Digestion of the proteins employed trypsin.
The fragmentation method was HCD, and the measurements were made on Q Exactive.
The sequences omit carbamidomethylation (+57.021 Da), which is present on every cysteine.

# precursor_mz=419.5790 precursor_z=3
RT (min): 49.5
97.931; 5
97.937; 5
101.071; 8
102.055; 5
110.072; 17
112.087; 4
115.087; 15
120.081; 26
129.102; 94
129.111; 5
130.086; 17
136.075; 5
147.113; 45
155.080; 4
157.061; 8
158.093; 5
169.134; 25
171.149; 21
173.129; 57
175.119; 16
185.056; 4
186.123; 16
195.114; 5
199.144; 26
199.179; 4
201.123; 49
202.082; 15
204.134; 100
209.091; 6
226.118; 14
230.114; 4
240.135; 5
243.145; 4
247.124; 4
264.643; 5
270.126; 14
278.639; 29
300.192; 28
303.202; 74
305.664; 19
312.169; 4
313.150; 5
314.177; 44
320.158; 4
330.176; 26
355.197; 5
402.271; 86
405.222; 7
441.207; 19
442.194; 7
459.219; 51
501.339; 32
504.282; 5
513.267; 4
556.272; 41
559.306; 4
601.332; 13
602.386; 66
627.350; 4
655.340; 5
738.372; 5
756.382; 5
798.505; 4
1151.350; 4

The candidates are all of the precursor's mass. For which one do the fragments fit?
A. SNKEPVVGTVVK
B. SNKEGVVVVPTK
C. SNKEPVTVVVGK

Candidate C.

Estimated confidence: 99%
Peak annotations:
- 102.055: immonium E
- 129.102: y1-H2O
- 130.086: y1-NH3
- 147.113: y1
- 171.149: int(VV-CO)
- 173.129: int(VT-CO)
- 185.056: b2-NH3
- 186.123: y2-H2O
- 199.144: int(VV)
- 201.123: int(VT)
- 202.082: b2
- 204.134: y2
- 230.114: b4^2+
- 243.145: int(NK)
- 270.126: b5-NH3^2+
- 278.639: b5^2+
- 300.192: int(VTV)
- 303.202: y3
- 312.169: b3-H2O
- 313.150: b3-NH3
- 330.176: b3
- 355.197: int(KEP)
- 402.271: y4
- 441.207: b4-H2O
- 442.194: b4-NH3
- 459.219: b4
- 501.339: y5
- 556.272: b5
- 602.386: y6
- 655.340: b6
- 738.372: b7-H2O
- 756.382: b7
- 798.505: y8